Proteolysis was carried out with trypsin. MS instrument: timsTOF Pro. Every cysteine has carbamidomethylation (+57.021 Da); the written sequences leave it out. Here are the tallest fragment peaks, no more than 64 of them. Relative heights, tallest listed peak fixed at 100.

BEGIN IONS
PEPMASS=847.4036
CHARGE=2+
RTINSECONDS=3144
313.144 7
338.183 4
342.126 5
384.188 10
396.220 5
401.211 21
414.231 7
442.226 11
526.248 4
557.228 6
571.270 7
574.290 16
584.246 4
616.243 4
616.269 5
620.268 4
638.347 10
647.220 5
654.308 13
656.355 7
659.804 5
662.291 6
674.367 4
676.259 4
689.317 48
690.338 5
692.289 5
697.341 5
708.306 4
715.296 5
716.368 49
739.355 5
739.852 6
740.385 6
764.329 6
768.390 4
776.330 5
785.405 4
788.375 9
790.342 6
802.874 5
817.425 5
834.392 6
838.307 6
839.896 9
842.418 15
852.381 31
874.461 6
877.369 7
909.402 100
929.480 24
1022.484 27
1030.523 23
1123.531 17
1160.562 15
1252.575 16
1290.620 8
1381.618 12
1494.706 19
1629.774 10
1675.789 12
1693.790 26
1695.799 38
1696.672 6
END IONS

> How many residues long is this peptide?
Its length is 15 residues.

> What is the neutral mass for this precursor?
1692.793 Da, obtained as 2 × (m/z − 1.00728).

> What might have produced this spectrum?
AQLEETLGYDVNDAR 0.99

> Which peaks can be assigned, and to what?
574.290 = y5 | 689.317 = y6 | 852.381 = y7 | 909.402 = y8 | 1022.484 = y9 | 1123.531 = y10 | 1252.575 = y11 | 1381.618 = y12 | 1494.706 = y13 | 442.226 = b4 | 571.270 = b5 | 785.405 = b7 | 842.418 = b8 | 802.874 = y14-18(2+) | 654.308 = b6-18 | 414.231 = a4 | 1693.790 = p

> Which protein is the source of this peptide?
Probable serpin E3 (LOC113108667, A0A6P6Q2A7, Carassius auratus), residues 73 to 87 (not unique: other genes encoding it, 6).

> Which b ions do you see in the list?
b4, b5, b7 and b8.